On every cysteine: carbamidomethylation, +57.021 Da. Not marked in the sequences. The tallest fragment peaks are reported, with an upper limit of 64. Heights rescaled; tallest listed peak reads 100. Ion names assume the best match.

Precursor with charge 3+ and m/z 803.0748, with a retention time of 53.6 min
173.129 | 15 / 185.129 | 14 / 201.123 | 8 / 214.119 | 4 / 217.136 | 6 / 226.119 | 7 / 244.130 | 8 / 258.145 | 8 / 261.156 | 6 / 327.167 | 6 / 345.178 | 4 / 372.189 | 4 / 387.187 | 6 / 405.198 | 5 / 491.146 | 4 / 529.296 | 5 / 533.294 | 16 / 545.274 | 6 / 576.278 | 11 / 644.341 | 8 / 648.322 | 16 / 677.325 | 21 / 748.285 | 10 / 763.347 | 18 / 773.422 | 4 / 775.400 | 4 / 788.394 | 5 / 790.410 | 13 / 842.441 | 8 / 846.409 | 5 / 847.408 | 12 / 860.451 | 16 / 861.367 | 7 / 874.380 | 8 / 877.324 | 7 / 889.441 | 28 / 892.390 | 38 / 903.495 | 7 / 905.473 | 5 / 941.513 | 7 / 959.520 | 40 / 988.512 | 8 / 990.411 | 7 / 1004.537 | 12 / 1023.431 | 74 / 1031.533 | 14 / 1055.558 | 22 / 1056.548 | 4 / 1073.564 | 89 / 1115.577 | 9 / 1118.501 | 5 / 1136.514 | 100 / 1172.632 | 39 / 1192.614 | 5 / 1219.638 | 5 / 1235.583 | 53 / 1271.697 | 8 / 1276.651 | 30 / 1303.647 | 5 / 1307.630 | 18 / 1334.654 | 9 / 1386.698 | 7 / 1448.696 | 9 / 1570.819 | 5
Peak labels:
405.198 y3
533.294 y4
648.322 y5
763.347 y6
892.390 y7
1023.431 y8
1136.514 y9
1235.583 y10
1334.654 y11
1448.696 y12
185.129 b2
529.296 b5
773.422 b7
860.451 b8
959.520 b9
1073.564 b10
1172.632 b11
1271.697 b12
258.145 y2-H2O
387.187 y3-H2O
874.380 y7-H2O
1118.501 y9-H2O
842.441 b8-H2O
941.513 b9-H2O
1055.558 b10-H2O
214.119 int. VN
244.130 int. DK
327.167 int. TDK-H2O
345.178 int. TDK
491.146 int. MEDD
545.274 int. PFSVN
644.341 int. PFSVNV
Suggested sequence: ALTDKPFSVNVVLMEDDKEEK
Reliability: almost certain
Also possible: nothing close
PTMs: none
Molecular formula: C105H171N25O37S
Calculated monoisotopic mass: 2406.1988 Da
Precursor error: +1.5 ppm
Bond coverage: 14 of 20
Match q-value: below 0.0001
Precursor neutral mass: 2406.203 Da
Probably co-isolated: SLQGSQTLLTWENK (2+), giving b2 201.123, y2 261.156, y4 576.278, y5 677.325, y6 790.410, y7 903.495, y8 1004.537, y10 1219.638, y11 1276.651

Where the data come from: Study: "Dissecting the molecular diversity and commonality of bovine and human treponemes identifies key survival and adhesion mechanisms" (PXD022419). Recorded for this sample: organism: Treponema phagedenis; material: cell pellet. Protease: trypsin. Data acquired on Q Exactive.